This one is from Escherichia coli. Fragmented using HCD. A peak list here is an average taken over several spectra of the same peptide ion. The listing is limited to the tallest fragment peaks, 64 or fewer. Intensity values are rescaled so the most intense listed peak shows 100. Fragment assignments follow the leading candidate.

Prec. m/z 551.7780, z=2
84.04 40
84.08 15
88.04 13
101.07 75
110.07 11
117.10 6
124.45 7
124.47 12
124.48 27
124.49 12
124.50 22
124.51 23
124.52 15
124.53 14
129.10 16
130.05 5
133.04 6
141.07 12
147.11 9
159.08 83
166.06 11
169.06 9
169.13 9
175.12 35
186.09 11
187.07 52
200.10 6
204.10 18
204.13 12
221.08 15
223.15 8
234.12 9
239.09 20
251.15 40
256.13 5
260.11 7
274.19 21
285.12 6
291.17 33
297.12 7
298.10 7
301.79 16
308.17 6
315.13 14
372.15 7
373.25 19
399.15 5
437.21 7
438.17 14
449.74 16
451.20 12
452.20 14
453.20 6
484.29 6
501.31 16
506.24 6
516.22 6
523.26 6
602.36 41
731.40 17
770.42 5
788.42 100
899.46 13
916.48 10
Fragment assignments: y7 = 788.42, a2 = 159.08, Imm-Q = 101.07, b2 = 187.07, y5 = 602.36, Imm-E-H2O = 84.04, y1 = 175.12, y2 = 274.19, y3 = 373.25, y6 = 731.40, y8-H2O++ = 449.74, y4 = 501.31, b3 = 315.13, a1 = 88.04, y8-NH3 = 899.46, QG internal = 186.09, y8 = 916.48, b2-H2O = 169.06, b3-H2O = 297.12, b4 = 372.15, b3-NH3 = 298.10, AQ internal = 200.10, y4-NH3 = 484.29, y7-H2O = 770.42
Best match: DAQGETQVVR (very strong, 99%)
Modifications: none; Elemental formula: C44H75N15O18; Calculated monoisotopic mass: 1101.5415 Da; Explained intensity: 55%; Protein: Multifunctional conjugation protein TraI (traI, P14565); Protein positions: 685-694; Taxon: Escherichia coli; Order not fixed by the main ion series: D1-A2